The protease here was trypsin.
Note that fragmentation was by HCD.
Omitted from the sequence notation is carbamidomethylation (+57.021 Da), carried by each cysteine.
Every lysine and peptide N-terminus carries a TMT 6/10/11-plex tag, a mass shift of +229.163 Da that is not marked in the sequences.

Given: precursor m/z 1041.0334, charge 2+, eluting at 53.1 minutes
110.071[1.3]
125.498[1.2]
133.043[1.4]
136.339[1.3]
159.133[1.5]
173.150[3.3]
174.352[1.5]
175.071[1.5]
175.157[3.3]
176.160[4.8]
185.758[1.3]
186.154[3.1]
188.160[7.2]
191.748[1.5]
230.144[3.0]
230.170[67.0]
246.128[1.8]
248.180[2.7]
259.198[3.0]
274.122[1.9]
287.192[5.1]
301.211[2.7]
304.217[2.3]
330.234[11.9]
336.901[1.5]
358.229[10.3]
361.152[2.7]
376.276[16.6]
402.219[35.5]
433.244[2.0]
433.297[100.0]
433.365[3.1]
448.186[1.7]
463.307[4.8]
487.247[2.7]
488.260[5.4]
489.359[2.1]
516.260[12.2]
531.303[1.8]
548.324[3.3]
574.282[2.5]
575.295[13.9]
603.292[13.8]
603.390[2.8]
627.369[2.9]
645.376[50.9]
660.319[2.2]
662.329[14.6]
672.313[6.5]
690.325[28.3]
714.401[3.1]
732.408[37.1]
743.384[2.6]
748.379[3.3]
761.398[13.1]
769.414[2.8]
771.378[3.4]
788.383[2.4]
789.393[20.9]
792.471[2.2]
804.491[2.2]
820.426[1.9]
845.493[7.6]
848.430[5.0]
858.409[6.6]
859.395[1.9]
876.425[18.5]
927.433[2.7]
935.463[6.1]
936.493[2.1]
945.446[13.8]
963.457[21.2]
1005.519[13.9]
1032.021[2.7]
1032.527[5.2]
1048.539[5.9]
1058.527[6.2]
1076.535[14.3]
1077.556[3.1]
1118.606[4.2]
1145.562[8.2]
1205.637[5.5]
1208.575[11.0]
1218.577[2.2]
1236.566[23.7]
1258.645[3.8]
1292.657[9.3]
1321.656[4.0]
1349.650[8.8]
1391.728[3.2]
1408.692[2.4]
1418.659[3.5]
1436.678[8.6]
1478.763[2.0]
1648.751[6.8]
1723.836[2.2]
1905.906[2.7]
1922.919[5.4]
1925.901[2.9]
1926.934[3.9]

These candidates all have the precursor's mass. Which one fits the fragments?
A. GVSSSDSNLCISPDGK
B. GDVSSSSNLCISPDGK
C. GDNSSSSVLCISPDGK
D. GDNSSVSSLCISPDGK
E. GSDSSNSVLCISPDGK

Option D, GDNSSVSSLCISPDGK.

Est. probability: 0.99
Peak labels:
133.043,immonium C(cam)
175.071,internal SS
230.170,cleaved tag
246.128,internal LC-CO
259.198,a1
274.122,internal LC
287.192,b1
361.152,internal SLC
376.276,y1
402.219,b2
433.297,y2
448.186,internal SSLC
488.260,a3
516.260,b3
531.303,y3-NH3
548.324,y3
575.295,a4
603.292,b4
627.369,y4-H2O
645.376,y4
662.329,a5
672.313,b5-H2O
690.325,b5
714.401,y5-H2O
732.408,y5
761.398,a6
771.378,b6-H2O
789.393,b6
845.493,y6
848.430,a7
858.409,b7-H2O
859.395,b7-NH3
876.425,b7
935.463,a8
945.446,b8-H2O
963.457,b8
1005.519,y7
1032.021,prec-H2O^2+
1032.527,prec-NH3^2+
1048.539,a9
1058.527,b9-H2O
1076.535,b9
1118.606,y8
1205.637,y9
1208.575,a10
1236.566,b10
1292.657,y10
1321.656,a11
1349.650,b11
1391.728,y11
1408.692,a12
1436.678,b12
1478.763,y12
1648.751,b14